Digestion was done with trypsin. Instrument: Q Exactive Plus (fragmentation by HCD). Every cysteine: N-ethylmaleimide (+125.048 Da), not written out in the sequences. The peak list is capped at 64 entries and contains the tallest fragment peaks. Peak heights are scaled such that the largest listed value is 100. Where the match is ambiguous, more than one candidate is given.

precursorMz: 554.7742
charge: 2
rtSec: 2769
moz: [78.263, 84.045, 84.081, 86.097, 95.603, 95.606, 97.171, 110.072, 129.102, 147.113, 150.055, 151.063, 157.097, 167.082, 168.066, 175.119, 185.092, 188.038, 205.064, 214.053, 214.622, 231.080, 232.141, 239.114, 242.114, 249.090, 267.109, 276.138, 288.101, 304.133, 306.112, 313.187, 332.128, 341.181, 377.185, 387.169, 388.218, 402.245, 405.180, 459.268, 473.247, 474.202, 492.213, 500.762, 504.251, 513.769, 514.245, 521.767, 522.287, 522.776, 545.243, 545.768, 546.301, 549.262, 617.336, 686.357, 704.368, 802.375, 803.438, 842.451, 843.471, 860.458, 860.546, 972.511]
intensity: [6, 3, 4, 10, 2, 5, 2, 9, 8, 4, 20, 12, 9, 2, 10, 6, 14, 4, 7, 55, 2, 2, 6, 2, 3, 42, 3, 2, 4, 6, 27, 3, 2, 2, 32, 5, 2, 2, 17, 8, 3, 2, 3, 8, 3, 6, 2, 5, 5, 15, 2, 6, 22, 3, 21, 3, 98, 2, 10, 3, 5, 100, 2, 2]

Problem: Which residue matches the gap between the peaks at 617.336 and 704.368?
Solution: The residue matching the gap of 87.032 is serine (S), residue mass 87.032.

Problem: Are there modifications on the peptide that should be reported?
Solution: Yes, modified as follows: oxidation on M2.

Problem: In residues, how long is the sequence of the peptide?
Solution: The peptide is 12 residues long.

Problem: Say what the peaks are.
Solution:
| m/z | ion |
|---|---|
| 175.119 | y1 |
| 232.141 | y2 |
| 402.245 | y4 |
| 459.268 | y5 |
| 546.301 | y6 |
| 617.336 | y7 |
| 704.368 | y8 |
| 803.438 | y9 |
| 860.458 | y10 |
| 504.251 | y11(2+) |
| 249.090 | b2 |
| 306.112 | b3 |
| 405.180 | b4 |
| 492.213 | b5 |
| 686.357 | y8-H2O |
| 842.451 | y10-H2O |
| 185.092 | b2-CH4SO |
| 231.080 | b2-H2O |
| 242.114 | b3-CH4SO |
| 288.101 | b3-H2O |
| 341.181 | b4-CH4SO |
| 387.169 | b4-H2O |
| 474.202 | b5-H2O |
| 545.243 | b6-H2O |
| 377.185 | a4 |
| 522.776 | p-CH4SO(2+) |
| 545.768 | p-H2O(2+) |
| 129.102 | int(GV-CO) |
| 157.097 | int(GV) |
| 205.064 | int(M(+15.99)G) |
| 304.133 | int(M(+15.99)GV) |
| 86.097 | immonium L/I |

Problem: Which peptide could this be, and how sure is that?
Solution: TM(+15.99)GVSASGGIGR
Assignment confidence: confident

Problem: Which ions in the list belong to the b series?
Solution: b2, b3, b4 and b5.

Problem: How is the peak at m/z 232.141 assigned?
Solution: Peak m/z 232.141 -> y2: the last 2 residues (GR), charge 1+.

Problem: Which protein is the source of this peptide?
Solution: RE39339p (Pdpr, Q8MQN6), residues 413 to 424.

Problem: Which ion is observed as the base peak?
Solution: m/z 860.458 is labelled y10, which refers to the last 10 residues (GVSASGGIGR), charge 1+.